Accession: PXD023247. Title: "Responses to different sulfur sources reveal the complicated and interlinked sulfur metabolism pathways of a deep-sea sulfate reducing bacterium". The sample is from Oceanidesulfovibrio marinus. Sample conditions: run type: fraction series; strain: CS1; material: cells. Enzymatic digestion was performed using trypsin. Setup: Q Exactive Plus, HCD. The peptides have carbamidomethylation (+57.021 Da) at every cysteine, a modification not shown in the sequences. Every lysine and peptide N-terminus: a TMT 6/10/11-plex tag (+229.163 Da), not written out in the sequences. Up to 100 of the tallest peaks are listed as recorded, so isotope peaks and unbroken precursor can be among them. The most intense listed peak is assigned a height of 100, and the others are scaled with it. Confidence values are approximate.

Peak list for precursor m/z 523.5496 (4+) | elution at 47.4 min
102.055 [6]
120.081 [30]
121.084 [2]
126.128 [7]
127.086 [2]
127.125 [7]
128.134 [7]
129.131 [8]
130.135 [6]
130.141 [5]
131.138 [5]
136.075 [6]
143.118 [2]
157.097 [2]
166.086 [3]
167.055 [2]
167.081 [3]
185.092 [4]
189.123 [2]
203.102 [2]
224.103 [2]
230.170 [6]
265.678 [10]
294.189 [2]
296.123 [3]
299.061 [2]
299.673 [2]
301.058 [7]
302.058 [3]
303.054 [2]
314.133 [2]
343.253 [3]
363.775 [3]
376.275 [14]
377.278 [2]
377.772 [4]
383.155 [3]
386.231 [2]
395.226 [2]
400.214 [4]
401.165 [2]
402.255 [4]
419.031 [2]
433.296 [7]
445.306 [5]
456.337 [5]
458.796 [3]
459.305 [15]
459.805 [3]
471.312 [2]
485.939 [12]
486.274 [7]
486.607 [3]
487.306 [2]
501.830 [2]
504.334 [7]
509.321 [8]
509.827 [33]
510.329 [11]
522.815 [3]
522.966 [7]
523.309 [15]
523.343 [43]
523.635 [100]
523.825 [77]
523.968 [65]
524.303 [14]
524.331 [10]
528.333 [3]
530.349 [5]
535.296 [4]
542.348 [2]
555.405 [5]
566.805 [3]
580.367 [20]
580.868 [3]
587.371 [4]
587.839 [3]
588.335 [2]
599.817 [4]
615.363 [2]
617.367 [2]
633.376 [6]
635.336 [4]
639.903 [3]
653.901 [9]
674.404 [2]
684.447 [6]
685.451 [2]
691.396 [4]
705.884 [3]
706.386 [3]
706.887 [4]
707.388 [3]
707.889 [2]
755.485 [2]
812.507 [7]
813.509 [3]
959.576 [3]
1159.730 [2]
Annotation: y1 = 376.28, y2 = 504.33, y3 = 633.38, y8(2+) = 566.81, b1 = 343.25, b2 = 456.34, b3 = 555.41, b4 = 684.45, b5 = 755.49, b6 = 812.51, b7 = 959.58, y2-17 = 487.31, y3-18 = 615.36, internal-PSE-18 = 296.12, internal-PSE = 314.13, internal-PSES = 401.17, Imm-E = 102.06, Imm-F = 120.08, cleaved tag = 230.17, tag reporter = 126.13, tag reporter = 127.13, tag reporter = 128.13, tag reporter = 129.13, tag reporter = 130.14, tag reporter = 130.14, tag reporter = 131.14, Imm-F iso1 = 121.08, y1 iso1 = 377.28, b4 iso1 = 685.45, b6 iso1 = 813.51
ID: LLVEAGFPSESVEQK (almost certain)
Elemental formula: C89[13C]8H157N19[15N]2O29 | Calculated mass: 2090.1665 Da | Explained intensity: 21% | Cleavages seen: 10 of 14 | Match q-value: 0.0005 | Source protein: Universal stress protein (DQK91_17600, A0A6P1ZC84) | Residues: 73-87 | Organism: Oceanidesulfovibrio marinus | Residues the ladder does not order: P8-V12